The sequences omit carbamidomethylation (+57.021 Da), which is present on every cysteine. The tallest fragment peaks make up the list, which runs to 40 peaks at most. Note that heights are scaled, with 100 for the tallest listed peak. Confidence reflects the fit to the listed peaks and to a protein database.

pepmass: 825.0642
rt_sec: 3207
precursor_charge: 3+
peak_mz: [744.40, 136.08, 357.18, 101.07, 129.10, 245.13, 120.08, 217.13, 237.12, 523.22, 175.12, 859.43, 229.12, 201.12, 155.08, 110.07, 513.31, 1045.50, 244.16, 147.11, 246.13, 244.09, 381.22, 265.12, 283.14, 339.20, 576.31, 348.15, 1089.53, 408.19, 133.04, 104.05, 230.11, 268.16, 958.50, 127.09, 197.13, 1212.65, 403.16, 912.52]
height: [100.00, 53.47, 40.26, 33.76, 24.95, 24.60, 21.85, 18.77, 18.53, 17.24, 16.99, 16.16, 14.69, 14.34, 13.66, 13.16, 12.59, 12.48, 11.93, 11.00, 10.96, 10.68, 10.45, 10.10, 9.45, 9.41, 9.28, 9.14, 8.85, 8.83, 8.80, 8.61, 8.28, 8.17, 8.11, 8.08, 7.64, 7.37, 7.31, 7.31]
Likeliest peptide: LDQIPFYDTQYMVDPANSISR, probability 90%
Precursor error: +3.1 ppm
Backbone bonds with an ion: 8 of 20
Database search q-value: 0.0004
Protein: Neither inactivation nor afterpotential protein C (ninaC, P10676)
Order not fixed by the main ion series: L1-D2, I4-Y11, P15-A16, N17-S20
Labelled peaks: y7 (744.40), imm Y (136.08), b3 (357.18), imm Q (101.07), y2-NH3 (245.13), imm F (120.08), PFYD internal (523.22), y1 (175.12), y8 (859.43), b2 (229.12), a2 (201.12), DQ internal (244.09), PAN internal (283.14), QIP internal (339.20), y5 (576.31), y10 (1089.53), PFY internal (408.19), imm M (104.05), TQ internal (230.11), y9 (958.50)

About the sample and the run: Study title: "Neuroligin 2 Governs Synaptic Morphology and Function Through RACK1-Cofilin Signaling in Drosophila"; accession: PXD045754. The sample is from Drosophila melanogaster. Sample conditions: extract: affinity pull-down. Proteins were digested with trypsin. The peptide ions were fragmented by HCD; the mass spectrometer was Q Exactive.